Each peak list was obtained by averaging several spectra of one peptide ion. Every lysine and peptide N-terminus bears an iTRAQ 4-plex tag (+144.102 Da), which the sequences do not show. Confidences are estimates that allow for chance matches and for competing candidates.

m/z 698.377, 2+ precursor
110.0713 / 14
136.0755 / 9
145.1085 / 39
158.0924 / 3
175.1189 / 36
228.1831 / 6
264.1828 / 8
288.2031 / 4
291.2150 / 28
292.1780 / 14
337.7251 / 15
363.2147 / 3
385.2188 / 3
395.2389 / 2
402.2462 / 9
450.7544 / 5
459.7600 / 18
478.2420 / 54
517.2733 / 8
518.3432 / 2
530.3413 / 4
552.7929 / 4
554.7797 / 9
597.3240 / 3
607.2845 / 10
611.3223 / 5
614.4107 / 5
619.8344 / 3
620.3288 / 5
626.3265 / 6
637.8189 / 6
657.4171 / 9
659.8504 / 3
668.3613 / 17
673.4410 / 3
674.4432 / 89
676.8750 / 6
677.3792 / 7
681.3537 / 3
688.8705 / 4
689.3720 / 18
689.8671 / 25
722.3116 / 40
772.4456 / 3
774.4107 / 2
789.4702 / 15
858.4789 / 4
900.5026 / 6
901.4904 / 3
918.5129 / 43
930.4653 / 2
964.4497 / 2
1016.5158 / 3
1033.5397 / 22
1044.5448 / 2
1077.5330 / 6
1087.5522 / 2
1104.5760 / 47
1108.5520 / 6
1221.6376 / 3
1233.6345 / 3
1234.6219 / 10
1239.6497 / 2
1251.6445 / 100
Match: FADEDKNLR
Match confidence: 0.99
Molecular formula: C55[13C]6H98N16[15N]2O19; Order not fixed by the main ion series: none
Interpreted peaks: y4 at 674.4432 | b3 at 478.2420 | y8 at 1104.5760 | y6 at 918.5129 | b5 at 722.3116 | whole tag at 145.1085 | y1 at 175.1189 | precursor-NH3^2+ at 689.8671 | y7 at 1033.5397 | y6^2+ at 459.7600 | precursor-H2O^2+ at 689.3720 | y5 at 789.4702 | y4^2+ at 337.7251 | b1 at 292.1780 | b4 at 607.2845 | b7^2+ at 554.7797 | y3 at 402.2462 | y4-NH3 at 657.4171 | a1 at 264.1828 | y7^2+ at 517.2733 | y6-H2O at 900.5026 | b7 at 1108.5520 | b8^2+ at 611.3223 | y6-H2O^2+ at 450.7544 | y2 at 288.2031 | y8^2+ at 552.7929 | b2 at 363.2147 | y3-NH3 at 385.2188 | y6-NH3 at 901.4904 | b8 at 1221.6376 | y7-NH3 at 1016.5158 | y1-NH3 at 158.0924 | y5-NH3 at 772.4456 | y8-NH3 at 1087.5522 | y5^2+ at 395.2389

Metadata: Material from Plasmodium falciparum was analysed. Fragmented using HCD.